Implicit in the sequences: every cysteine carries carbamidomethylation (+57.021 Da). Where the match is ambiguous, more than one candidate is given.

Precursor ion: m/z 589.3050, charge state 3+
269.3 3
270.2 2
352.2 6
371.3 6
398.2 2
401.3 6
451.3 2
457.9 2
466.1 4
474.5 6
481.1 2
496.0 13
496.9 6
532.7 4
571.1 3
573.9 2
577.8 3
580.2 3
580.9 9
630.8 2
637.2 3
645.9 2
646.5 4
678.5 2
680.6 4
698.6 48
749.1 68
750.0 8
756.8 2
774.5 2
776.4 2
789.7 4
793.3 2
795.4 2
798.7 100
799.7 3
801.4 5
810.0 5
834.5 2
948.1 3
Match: GLVTPEAALLPS(+79.97)PGAHR, 90%
Formula: C75H125N22O25P
Monoisotopic mass: 1764.8924 Da
Precursor error: +0.4 ppm
Explained intensity: 66%
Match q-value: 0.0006
Order not fixed by the main ion series: G1-L2, P5-L10, P11-S12, P13-R17
Matched peaks:
m/z 269.3: y5^2
m/z 352.2: y7-H3PO4^2
m/z 371.3: b4
m/z 698.6: y13^2
m/z 749.1: y14^2
m/z 798.7: y15^2
m/z 801.4: y7
m/z 834.5: b9-H2O

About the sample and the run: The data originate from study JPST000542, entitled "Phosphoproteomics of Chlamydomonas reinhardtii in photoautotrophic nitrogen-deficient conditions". Sample details: organism: Chlamydomonas reinhardtii; material: cells; genotype: wild type; medium: photoautotrophic, nitrogen-deficient, air with 5% CO2. Protease: trypsin. MS used: LTQ Orbitrap. Expect fragment mass errors of up to 0.5 m/z.